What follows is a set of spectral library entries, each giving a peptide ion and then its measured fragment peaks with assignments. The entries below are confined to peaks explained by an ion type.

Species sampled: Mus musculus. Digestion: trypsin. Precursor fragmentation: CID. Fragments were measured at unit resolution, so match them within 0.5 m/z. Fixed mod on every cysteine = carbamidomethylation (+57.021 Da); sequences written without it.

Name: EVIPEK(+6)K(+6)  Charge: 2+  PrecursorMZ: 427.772
627.4 <25> = y5 isotope
626.5 <66> = y5
569.3 <30> = b5 isotope
568.2 <75> = b5
514.3 <46> = y4 isotope
513.3 <305> = y4
418.9 <999> = precursor-H2O++
342.3 <48> = b3
324.1 <57> = b3-H2O
287.3 <198> = y2
229.2 <61> = b2
201.1 <37> = a2
How sure: 0.99

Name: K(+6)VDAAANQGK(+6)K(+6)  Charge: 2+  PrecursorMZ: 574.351
1014.6 <253> = y10 isotope
1013.6 <473> = y10
995.5 <388> = b10
978.5 <182> = b10-NH3
915.5 <460> = y9 isotope
914.5 <999> = y9
800.5 <296> = y8 isotope
799.4 <659> = y8
729.4 <242> = y7 isotope
728.5 <540> = y7
657.4 <368> = y6
544.3 <183> = b6-H2O
463.3 <189> = a5
457.8 <250> = y9++
400.3 <250> = y8++
349.2 <230> = b3
How sure: 0.99

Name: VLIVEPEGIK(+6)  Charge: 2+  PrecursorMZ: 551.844
950.6 <47> = b9
891.5 <374> = y8 isotope
890.5 <999> = y8
778.4 <277> = y7 isotope
777.5 <801> = y7
679.3 <52> = y6 isotope
678.3 <539> = y6
660.4 <39> = y6-H2O
526.3 <57> = a5
452.1 <43> = y4
445.8 <203> = y8++
425.2 <157> = b4
397.4 <137> = a4
326.1 <499> = b3
306.2 <116> = y3-NH3
213.2 <525> = b2
185.2 <290> = a2
How sure: 0.99